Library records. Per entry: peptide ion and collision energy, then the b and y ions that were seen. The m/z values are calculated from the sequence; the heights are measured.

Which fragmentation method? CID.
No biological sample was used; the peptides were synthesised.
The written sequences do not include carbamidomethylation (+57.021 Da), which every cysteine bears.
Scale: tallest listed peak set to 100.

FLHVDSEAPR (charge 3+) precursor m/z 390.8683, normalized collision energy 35
136.589, 7 = y2++;
172.108, 7 = y3++;
175.119, 7 = y1+;
236.629, 1 = y4++;
249.147, 1 = b4++;
261.160, 3 = b2+;
272.172, 83 = y2+;
280.145, 11 = y5++;
306.661, 39 = b5++;
337.659, 2 = y6++;
343.209, 100 = y3+;
350.177, 13 = b6++;
387.193, 1 = y7++;
398.219, 7 = b3+;
414.698, 49 = b7++;
450.217, 18 = b8++;
455.723, 16 = y8++;
472.251, 17 = y4+;
497.287, 5 = b4+;
498.743, 2 = b9++;
512.265, 21 = y9++;
559.283, 14 = y5+;
612.314, 18 = b5+;
674.310, 2 = y6+;
699.346, 10 = b6+;
773.379, 1 = y7+;
828.389, 10 = b7+;
899.426, 1 = b8+

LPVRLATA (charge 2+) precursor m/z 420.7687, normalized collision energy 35
191.103, 14 = y2+;
211.144, 8 = b2+;
233.660, 1 = b4++;
262.140, 1 = y3+;
266.166, 1 = y5++;
290.202, 1 = b5++;
310.213, 1 = b3+;
325.721, 4 = b6++;
364.227, 100 = y7++;
375.224, 1 = y4+;
376.245, 31 = b7++;
466.314, 5 = b4+;
531.325, 8 = y5+;
579.398, 5 = b5+;
630.393, 27 = y6+;
650.435, 33 = b6+;
727.446, 21 = y7+;
751.482, 7 = b7+

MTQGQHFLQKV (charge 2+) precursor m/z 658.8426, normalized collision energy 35
233.095, 5 = b2+;
246.181, 19 = y2+;
317.700, 1 = y5++;
342.150, 3 = b6++;
361.154, 3 = b3+;
374.240, 11 = y3+;
386.229, 2 = y6++;
418.175, 4 = b4+;
450.259, 1 = y7++;
472.226, 5 = b8++;
478.769, 4 = y8++;
487.324, 29 = y4+;
536.256, 6 = b9++;
542.799, 20 = y9++;
546.234, 14 = b5+;
593.322, 39 = y10++;
600.303, 64 = b10++;
634.392, 28 = y5+;
683.293, 16 = b6+;
771.451, 27 = y6+;
830.361, 32 = b7+;
899.510, 7 = y7+;
943.445, 56 = b8+;
956.531, 37 = y8+;
1071.504, 100 = b9+;
1084.590, 8 = y9+;
1185.637, 2 = y10+;
1199.599, 1 = b10+

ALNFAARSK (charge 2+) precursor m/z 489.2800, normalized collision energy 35
147.113, 2 = y1+;
185.128, 15 = b2+;
231.145, 1 = y4++;
234.145, 20 = y2+;
266.664, 1 = y5++;
299.171, 23 = b3+;
340.198, 7 = y6++;
390.246, 13 = y3+;
397.219, 100 = y7++;
416.227, 1 = b8++;
446.240, 11 = b4+;
453.761, 21 = y8++;
461.283, 56 = y4+;
517.277, 4 = b5+;
532.320, 90 = y5+;
588.314, 2 = b6+;
679.389, 51 = y6+;
744.415, 10 = b7+;
793.432, 51 = y7+;
831.447, 7 = b8+;
906.516, 1 = y8+

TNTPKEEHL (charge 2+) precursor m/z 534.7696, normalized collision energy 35
216.098, 24 = b2+;
264.127, 1 = y4++;
269.161, 7 = y2+;
317.146, 16 = b3+;
328.174, 1 = y5++;
336.172, 1 = b6++;
376.701, 3 = y6++;
398.203, 15 = y3+;
414.198, 1 = b4+;
427.224, 33 = y7++;
469.222, 100 = b8++;
484.246, 10 = y8++;
527.246, 7 = y4+;
542.293, 1 = b5+;
655.341, 3 = y5+;
671.336, 19 = b6+;
752.394, 81 = y6+;
800.378, 13 = b7+;
853.441, 24 = y7+;
937.437, 5 = b8+;
967.484, 1 = y8+

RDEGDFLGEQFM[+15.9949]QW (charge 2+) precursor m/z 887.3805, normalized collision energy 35
272.135, 1 = b2+;
333.156, 8 = y2+;
401.178, 3 = b3+;
417.193, 1 = b7++;
458.199, 2 = b4+;
480.191, 12 = y3+;
510.225, 1 = b9++;
573.226, 23 = b5+;
574.254, 4 = b10++;
627.260, 15 = y4+;
647.789, 4 = b11++;
720.295, 35 = b6+;
721.306, 19 = b12++;
755.318, 23 = y5+;
785.336, 42 = b13++;
833.379, 100 = b7+;
890.400, 6 = b8+;
941.382, 51 = y7+;
1019.443, 63 = b9+;
1054.466, 23 = y8+;
1147.501, 46 = b10+;
1201.535, 14 = y9+;
1294.570, 34 = b11+;
1316.562, 1 = y10+;
1373.583, 3 = y11+;
1441.605, 37 = b12+;
1502.626, 2 = y12+;
1569.664, 2 = b13+;
1617.653, 1 = y13+

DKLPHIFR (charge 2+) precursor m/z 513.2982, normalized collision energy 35
175.119, 8 = y1+;
227.637, 4 = b4++;
244.129, 13 = b2+;
286.669, 6 = y4++;
296.166, 1 = b5++;
322.187, 7 = y2+;
335.195, 5 = y5++;
357.213, 28 = b3+;
391.737, 11 = y6++;
426.242, 7 = b7++;
435.271, 19 = y3+;
454.266, 6 = b4+;
455.785, 38 = y7++;
572.330, 6 = y4+;
591.325, 1 = b5+;
669.383, 100 = y5+;
704.409, 6 = b6+;
782.467, 20 = y6+;
851.477, 6 = b7+;
910.562, 1 = y7+

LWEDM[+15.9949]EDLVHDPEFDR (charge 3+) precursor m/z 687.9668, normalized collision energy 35
290.146, 1 = y2+;
300.171, 10 = b2+;
332.158, 1 = y5++;
429.213, 1 = b3+;
437.214, 1 = y3+;
458.201, 3 = y7++;
507.736, 1 = y8++;
544.240, 1 = b4+;
564.278, 4 = y9++;
566.257, 1 = y4+;
621.791, 2 = y10++;
642.782, 1 = b10++;
663.310, 9 = y5+;
691.276, 1 = b5+;
700.295, 2 = b11++;
748.822, 1 = b12++;
759.830, 7 = y12++;
778.337, 3 = y6+;
813.343, 1 = b13++;
817.344, 21 = y13++;
820.318, 1 = b6+;
881.865, 100 = y14++;
886.877, 1 = b14++;
915.396, 3 = y7+;
935.345, 2 = b7+;
944.391, 2 = b15++;
974.905, 11 = y15++;
1014.464, 1 = y8+;
1048.429, 1 = b8+;
1127.548, 1 = y9+;
1147.498, 1 = b9+;
1242.575, 1 = y10+;
1284.557, 1 = b10+;
1371.618, 1 = y11+;
1399.583, 1 = b11+

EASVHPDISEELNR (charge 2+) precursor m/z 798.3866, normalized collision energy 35
288.119, 1 = b3+;
289.162, 1 = y2+;
368.667, 1 = b7++;
387.187, 1 = b4+;
402.246, 3 = y3+;
425.209, 1 = b8++;
488.241, 1 = y8++;
524.246, 20 = b5+;
531.289, 4 = y4+;
533.246, 1 = b10++;
536.767, 4 = y9++;
605.297, 23 = y10++;
621.299, 1 = b6+;
654.831, 4 = y11++;
660.331, 2 = y5+;
698.347, 9 = y12++;
711.331, 1 = b13++;
733.865, 10 = y13++;
736.326, 7 = b7+;
747.363, 8 = y6+;
849.410, 4 = b8+;
860.447, 11 = y7+;
936.442, 1 = b9+;
975.474, 5 = y8+;
1065.485, 3 = b10+;
1072.527, 100 = y9+;
1194.527, 2 = b11+;
1209.586, 14 = y10+;
1307.611, 1 = b12+;
1308.654, 1 = y11+;
1395.686, 1 = y12+;
1421.654, 1 = b13+;
1466.723, 1 = y13+